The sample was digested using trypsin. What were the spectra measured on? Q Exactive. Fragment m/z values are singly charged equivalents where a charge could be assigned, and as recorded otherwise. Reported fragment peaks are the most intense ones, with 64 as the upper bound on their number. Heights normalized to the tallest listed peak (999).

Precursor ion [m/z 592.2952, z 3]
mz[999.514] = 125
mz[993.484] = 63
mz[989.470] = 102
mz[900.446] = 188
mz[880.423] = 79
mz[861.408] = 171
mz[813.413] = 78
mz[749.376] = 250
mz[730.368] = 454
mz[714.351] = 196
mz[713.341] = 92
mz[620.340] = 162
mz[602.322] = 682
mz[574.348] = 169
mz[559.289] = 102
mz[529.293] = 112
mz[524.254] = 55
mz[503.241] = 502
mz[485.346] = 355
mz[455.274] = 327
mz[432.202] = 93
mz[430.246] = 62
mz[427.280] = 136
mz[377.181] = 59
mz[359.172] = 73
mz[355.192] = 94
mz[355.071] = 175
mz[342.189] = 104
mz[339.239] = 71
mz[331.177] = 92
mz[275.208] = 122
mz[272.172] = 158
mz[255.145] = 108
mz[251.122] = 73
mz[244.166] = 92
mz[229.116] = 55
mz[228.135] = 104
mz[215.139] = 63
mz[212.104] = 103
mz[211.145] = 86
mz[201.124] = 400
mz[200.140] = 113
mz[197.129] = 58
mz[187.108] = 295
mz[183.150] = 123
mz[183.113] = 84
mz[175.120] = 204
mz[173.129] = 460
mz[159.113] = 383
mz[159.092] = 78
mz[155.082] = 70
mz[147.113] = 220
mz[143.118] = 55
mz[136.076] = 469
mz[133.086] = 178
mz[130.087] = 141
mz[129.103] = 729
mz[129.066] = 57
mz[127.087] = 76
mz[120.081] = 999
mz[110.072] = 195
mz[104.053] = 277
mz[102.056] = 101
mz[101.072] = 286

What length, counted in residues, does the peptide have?
Residues: 16.

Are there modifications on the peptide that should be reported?
Yes - carbamidomethylation on C14.

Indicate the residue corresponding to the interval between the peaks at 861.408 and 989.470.
Gap: 128.062 | Match: glutamine (Q) | Residue mass: 128.059

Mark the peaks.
[(175.120, "y1 +R"), (272.172, "y2 +P"), (432.202, "y3 +C[Carbamidomethyl]"), (503.241, "y4 +A"), (730.368, "y6 +QV"), (861.408, "y7 +M"), (989.470, "y8 +Q"), (201.124, "b2 +SI"), (559.289, "b6"), (255.145, "y2-NH3"), (713.341, "y6-NH3"), (183.113, "b2-H2O"), (173.129, "a2"), (212.104, "internal GPG"), (359.172, "internal GPGF"), (101.072, "immonium Q"), (104.053, "immonium M"), (120.081, "immonium F")]

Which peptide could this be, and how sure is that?
SIGPGFVQQMQVAC[Carbamidomethyl]PR
Match confidence: near certain, 99%
Could also be: none found